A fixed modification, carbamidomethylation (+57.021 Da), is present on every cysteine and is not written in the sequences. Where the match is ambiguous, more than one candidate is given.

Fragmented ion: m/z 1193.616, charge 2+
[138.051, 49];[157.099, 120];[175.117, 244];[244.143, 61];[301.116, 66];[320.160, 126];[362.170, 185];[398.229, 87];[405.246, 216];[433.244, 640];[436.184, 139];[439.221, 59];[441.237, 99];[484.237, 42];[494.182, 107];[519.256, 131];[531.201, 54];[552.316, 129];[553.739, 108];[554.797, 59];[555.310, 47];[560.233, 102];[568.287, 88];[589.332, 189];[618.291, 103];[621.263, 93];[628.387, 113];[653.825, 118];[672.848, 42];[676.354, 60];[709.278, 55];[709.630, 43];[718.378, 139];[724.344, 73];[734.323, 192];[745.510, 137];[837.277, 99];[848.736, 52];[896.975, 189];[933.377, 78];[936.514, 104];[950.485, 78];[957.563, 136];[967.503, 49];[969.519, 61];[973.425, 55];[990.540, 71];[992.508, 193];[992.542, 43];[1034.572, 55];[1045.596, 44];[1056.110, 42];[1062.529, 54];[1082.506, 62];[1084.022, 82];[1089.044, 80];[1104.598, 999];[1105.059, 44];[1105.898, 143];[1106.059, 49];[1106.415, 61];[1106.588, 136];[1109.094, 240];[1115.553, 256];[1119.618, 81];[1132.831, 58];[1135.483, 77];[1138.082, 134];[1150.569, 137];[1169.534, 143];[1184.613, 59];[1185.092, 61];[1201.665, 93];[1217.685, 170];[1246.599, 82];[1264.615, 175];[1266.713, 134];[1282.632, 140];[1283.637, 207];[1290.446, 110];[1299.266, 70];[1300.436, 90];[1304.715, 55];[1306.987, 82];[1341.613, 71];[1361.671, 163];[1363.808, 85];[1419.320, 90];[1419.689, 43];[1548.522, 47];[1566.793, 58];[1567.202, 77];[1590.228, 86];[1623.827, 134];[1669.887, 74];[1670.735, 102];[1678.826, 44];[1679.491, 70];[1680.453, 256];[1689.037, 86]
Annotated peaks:
y1 +R 175.117
y3 +YT 439.221
y4 +I 552.316
y8 936.514
y10 +PA 1104.598
y11 +I 1217.685
y12 +S 1304.715
y14 +FD 1566.793
y15 +G 1623.827
y21^2 1115.553
b2 +GV 157.099
b3 +Y 320.160
b4 +I 433.244
b6 +VG 589.332
b7 +S 676.354
b10 +SGF 967.503
b11 +D 1082.506
b12 +S 1169.534
b13 +I 1282.632
b17 1678.826
y9-NH3 990.540
y21-H2O^2 1106.588
b13-H2O 1264.615
b14-H2O 1361.671
a4 405.246
parent-H2O^2 1184.613
parent-NH3^2 1185.092
b13 iso1 1283.637
Rank 1: GVYIVGSSGFDSIPADLGVIYTR
P(correct): 0.99
Could also be: none in contention
Modifications: none; Monoisotopic mass: 2385.2216 Da; Matched intensity: 42%; Bonds covered: 16 of 22

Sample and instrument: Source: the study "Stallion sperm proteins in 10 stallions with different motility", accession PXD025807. The specimen is from Equus caballus. Proteins were cut into peptides with trypsin. Fragmentation technique: CID.